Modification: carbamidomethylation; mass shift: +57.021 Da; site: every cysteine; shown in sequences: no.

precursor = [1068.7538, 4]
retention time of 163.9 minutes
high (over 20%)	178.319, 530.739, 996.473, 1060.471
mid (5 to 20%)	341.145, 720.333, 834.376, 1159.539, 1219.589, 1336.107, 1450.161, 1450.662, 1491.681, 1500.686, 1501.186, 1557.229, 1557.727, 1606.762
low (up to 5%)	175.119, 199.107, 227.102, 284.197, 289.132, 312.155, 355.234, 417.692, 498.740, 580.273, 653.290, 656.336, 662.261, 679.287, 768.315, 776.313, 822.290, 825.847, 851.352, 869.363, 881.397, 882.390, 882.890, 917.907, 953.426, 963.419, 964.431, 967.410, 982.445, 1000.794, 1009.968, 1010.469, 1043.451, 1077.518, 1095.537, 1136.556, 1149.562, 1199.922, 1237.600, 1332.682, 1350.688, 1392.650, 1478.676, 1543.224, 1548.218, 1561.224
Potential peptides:
* GACNYLCKPADADDVLAALLSEHADLDTLVPENPM[Oxidation]SVDR, 90%
Modifications: oxidation on M35 | Elemental formula: C180H287N49O65S3 | Calculated mass: 4270.9821 Da | Error: +0.9 ppm | Intensity explained: 84% | Backbone bonds with an ion: 18 of 38 | Neutral mass: 4270.986 Da | Order taken from the database: G1-L6, C7-K8, P9-D14, L20-D25, P34-D38
Assigned peaks: {"175.12": "y1", "199.11": "int. PE-CO", "227.10": "int. PE", "284.20": "int. VLA", "289.13": "int. CK", "341.15": "int. PEN", "355.23": "int. VLAA", "417.69": "y7 2+", "498.74": "y9-CH4SO 2+", "530.74": "y9 2+", "580.27": "y10 2+", "656.34": "y6-CH4SO", "662.26": "b6-NH3", "679.29": "b6", "720.33": "y6", "776.31": "b14 2+", "822.29": "b7-NH3", "825.85": "b15 2+", "834.38": "y7", "882.39": "b16 2+", "882.89": "b16 2+ isotope", "917.91": "b17 2+", "953.43": "b18 2+", "963.42": "y8", "967.41": "b8", "996.47": "y9-CH4SO", "1000.79": "b28 3+", "1009.97": "b19 2+", "1010.47": "b19 2+ isotope", "1043.45": "y9-NH3", "1060.47": "y9", "1095.54": "y10-CH4SO", "1159.54": "y10", "1219.59": "y22 2+", "1336.11": "b25 2+", "1392.65": "b26 2+", "1450.16": "b27 2+", "1450.66": "b27 2+ isotope", "1491.68": "b28-H2O 2+", "1500.69": "b28 2+", "1501.19": "b28 2+ isotope", "1548.22": "b29-H2O 2+", "1557.23": "b29 2+", "1557.73": "b29 2+ isotope", "1606.76": "b30 2+"}

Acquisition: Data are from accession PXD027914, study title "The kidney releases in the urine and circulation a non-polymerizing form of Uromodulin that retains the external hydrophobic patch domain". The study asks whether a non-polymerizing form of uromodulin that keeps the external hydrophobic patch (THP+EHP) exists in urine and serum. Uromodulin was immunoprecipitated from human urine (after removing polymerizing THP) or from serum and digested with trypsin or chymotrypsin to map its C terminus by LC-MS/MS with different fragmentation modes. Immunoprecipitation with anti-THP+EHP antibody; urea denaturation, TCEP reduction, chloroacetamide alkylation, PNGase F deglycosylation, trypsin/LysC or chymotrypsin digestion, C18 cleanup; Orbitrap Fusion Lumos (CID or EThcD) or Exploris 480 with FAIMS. Proteolysis: trypsin. Fragmentation mode: HCD.